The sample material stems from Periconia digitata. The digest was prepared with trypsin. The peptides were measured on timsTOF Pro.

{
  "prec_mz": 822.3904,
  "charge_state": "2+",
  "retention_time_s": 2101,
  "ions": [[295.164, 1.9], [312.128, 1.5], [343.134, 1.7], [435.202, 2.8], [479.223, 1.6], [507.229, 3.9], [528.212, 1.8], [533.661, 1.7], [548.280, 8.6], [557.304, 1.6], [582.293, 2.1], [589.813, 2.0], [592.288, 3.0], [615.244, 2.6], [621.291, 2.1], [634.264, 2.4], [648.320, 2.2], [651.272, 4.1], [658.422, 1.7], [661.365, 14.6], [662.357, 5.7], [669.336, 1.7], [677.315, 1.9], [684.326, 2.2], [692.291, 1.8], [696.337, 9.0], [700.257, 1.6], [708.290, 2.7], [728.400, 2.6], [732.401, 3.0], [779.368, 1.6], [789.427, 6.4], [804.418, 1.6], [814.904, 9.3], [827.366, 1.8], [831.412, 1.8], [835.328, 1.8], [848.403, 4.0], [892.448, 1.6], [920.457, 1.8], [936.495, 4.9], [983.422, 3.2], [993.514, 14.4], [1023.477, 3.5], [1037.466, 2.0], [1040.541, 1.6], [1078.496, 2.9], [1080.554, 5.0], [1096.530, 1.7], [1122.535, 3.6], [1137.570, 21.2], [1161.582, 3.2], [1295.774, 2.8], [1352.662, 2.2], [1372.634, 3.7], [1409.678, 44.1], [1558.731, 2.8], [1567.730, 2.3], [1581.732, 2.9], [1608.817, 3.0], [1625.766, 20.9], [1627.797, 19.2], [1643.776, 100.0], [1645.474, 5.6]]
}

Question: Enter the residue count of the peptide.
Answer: The peptide has 17 residues.

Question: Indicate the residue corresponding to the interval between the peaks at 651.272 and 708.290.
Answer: gap=57.018; residue=glycine (G); residue mass=57.021

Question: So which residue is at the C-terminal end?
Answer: R (arginine).

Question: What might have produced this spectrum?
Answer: SFGGGTGSGFGALLMER (confidence 99%)

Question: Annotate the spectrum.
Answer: 1643.776 precursor, 1409.678 y15, 1137.570 y11, 661.365 y5, 993.514 y9, 696.337 y15-H2O++, 548.280 y4, 789.427 y7, 1080.554 y10, 936.495 y8, 651.272 b8, 983.422 b12, 732.401 y6, 1078.496 b13-H2O, 435.202 y3, 708.290 b9, 648.320 y13++, 1352.662 y14

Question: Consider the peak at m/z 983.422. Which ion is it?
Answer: The ion b12 accounts for m/z 983.422: the first 12 residues (SFGGGTGSGFGA), charge 1+.

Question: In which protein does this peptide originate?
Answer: Tubulin alpha chain (PDIGIT_LOCUS4199, A0A9W4XSH8), residues 238 to 254.